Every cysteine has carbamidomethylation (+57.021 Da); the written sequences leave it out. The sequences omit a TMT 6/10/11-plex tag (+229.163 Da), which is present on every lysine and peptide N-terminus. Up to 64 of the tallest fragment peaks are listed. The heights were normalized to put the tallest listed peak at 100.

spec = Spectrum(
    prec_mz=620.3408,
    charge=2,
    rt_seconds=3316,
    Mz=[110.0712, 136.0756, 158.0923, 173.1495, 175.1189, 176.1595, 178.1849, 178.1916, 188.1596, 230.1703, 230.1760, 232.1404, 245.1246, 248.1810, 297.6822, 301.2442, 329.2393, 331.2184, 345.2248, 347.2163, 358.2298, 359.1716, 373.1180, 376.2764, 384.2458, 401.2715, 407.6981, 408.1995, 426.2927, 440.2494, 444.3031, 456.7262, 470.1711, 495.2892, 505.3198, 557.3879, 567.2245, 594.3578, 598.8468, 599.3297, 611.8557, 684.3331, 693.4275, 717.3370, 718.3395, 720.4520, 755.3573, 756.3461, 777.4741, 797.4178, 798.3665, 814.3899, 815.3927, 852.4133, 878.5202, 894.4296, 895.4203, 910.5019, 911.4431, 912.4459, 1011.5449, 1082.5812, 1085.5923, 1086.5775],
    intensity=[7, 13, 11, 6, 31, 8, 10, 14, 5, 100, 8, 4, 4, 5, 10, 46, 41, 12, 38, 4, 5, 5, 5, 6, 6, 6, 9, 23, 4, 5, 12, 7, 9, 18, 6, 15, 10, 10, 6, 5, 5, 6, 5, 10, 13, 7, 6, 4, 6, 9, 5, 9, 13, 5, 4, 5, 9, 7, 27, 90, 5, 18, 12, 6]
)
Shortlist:
* VPPPCDLGR - 98%
PTMs: only the fixed ones
Monoisotopic mass: 1238.6644 Da
Precursor error: +2.1 ppm
Explained intensity: 43%
Cleavages seen: 6 of 8
Protein match: Latent-transforming growth factor beta-binding protein 4 (LTBP4, Q8N2S1)
Residues: 636-644
Taxon: Homo sapiens
Neutral mass: 1238.667 Da
Ions assigned: y1-NH3 158.0923 | y1 175.1189 | whole tag 230.1703 | y2 232.1404 | a1 301.2442 | b1 329.2393 | y3 345.2248 | y6^2 359.1716 | internal PCD 373.1180 | y7^2 407.6981 | b2 426.2927 | internal PPCD 470.1711 | internal PPPCD 567.2245 | y6 717.3370 | y7 814.3899 | y8 911.4431

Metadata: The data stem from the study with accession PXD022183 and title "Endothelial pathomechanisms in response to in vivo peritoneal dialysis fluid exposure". The biological source of the sample is Homo sapiens. The study examines how exposure to conventional glucose-based peritoneal dialysis fluid changes the proteome of peritoneal vascular endothelium. Omental arterioles were micro-dissected from biopsies of children on peritoneal dialysis and of age-matched controls with normal renal function, then compared by TMT multiplexed proteomics; a parallel in vitro endothelial cell model tested dialysis fluid with and without alanyl-glutamine. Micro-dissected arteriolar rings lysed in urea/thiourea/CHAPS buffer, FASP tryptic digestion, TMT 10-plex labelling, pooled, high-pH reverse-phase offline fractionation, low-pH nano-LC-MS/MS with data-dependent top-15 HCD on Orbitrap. The protease used was trypsin. The fragmentation method was HCD, and the measurements were made on Q Exactive.